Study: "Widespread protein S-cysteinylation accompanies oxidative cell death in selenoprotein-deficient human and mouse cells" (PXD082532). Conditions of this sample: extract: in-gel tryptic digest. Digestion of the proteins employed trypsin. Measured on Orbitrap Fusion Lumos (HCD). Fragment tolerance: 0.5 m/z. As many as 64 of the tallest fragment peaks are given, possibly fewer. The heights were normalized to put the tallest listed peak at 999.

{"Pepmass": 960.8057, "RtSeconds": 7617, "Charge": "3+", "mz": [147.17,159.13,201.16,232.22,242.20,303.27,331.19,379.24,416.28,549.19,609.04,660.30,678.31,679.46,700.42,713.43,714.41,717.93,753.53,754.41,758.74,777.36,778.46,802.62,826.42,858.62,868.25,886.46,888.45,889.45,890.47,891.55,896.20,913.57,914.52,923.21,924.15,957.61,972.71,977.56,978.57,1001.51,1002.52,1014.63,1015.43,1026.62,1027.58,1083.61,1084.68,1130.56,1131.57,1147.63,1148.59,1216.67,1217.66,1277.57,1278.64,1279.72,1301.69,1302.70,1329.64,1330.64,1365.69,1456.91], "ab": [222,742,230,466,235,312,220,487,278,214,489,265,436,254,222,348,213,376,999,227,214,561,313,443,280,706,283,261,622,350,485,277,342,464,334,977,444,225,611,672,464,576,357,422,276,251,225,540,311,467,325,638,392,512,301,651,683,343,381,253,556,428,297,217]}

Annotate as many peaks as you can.
232.22  y2
331.19  y3
549.19  y5
678.31  y6
777.36  y7
890.47  y8
977.56  y9
1147.63  y11
1278.64  y12
1365.69  y13
923.21  y25^3+
242.20  b2
700.42  b6
886.46  b8
1014.63  b9
1216.67  b11
609.04  b11^2+
1329.64  b12
758.74  b13^2+
896.20  b16^2+
660.30  y6-H2O
159.13  immonium W
679.46  y6 13C
778.46  y7 13C
891.55  y8 13C
978.57  y9 13C
1015.43  b9 13C
1148.59  y11 13C
1217.66  b11 13C
1279.72  y12 13C
1330.64  b12 13C

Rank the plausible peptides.
LQGTHYSVQSDIWSMGLSLVEM(+15.99)AVGR
Confidence: 99%

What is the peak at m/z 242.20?
The peak at m/z 242.20 comes from b2, that is, the first 2 residues (LQ), charge 1+.

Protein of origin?
Dual specificity mitogen-activated protein kinase kinase 1 (MAP2K1, Q02750, Homo sapiens), residues 235 to 260 (shared; other genes: 1).